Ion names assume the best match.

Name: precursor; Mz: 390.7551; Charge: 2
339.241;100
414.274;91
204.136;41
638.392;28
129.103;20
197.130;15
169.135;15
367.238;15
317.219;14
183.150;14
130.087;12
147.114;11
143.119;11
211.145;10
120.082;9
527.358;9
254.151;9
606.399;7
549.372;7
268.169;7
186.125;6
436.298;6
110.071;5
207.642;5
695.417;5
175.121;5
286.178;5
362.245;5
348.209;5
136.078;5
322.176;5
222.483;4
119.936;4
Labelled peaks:
y1-H2O 129.103
y1-NH3 130.087
a2 143.119
y1 147.114
internal LT[Dehydrated]-CO 169.135
internal LP-CO 183.150
y2-H2O 186.125
internal LT[Dehydrated] 197.130
y2 204.136
y4++ 207.642
internal LP 211.145
b3 254.151
internal PLG 268.169
y3 317.219
a4 339.241
y7++ 362.245
b4 367.238
y4 414.274
y5 527.358
Leading candidate: GLT[Dehydrated]LPLGK
Assignment confidence: fairly confident
Modified residues: dehydration on T3 | Formula: C37H65N9O9 | Calculated mass: 779.4905 Da | Matched intensity: 80% | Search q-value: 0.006 | Source protein: Dihydropteroate synthase (DEACI_0549, A0A8S0Y1S9) | Position in protein: 132-139 | Observed mass: 779.496 Da | Stretches of unproven order: L2-T3

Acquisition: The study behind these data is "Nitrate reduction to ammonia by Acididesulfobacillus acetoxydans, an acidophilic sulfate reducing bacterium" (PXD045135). The analysed material came from Acididesulfobacillus acetoxydans. Recorded for this sample: strain: DSM 29876; material: cells; medium: anoxic basal medium with glycerol and yeast extract; time: mid-exponential phase; treatment: nitrate as electron acceptor (20 mM nitrate). Proteins were proteolysed with trypsin. Fragmentation: HCD; instrument: Orbitrap Exploris 480.